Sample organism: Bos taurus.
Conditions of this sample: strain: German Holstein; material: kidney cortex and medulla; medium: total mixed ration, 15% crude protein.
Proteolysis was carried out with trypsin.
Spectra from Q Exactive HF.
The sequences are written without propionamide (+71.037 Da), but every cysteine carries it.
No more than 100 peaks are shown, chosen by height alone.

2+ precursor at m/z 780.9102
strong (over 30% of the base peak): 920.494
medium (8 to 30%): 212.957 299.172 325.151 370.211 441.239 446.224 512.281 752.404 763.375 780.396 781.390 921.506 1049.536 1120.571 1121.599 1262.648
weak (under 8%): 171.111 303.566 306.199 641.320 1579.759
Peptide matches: {"AVQAAAEPAPTGPAGPR": "90%"}
Mods: none | Molecular formula: C67H109N21O22 | Mass error: +0.2 ppm | Matched intensity: 58% | Backbone bonds with an ion: 7 of 16 | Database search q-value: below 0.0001 | Source protein: Zinc finger ZZ-type and EF-hand domain containing 1 (ZZEF1, A0AAA9TUR4) | Location: 1995-2011
Annotation: y8 at 752.40 | y10 +PA at 920.49 | y11 +E at 1049.54 | y12 +A at 1120.57 | y14 +AA at 1262.65 | b2 +AV at 171.11 | b3 +Q at 299.17 | b4 +A at 370.21 | b6 +AA at 512.28 | b7 +E at 641.32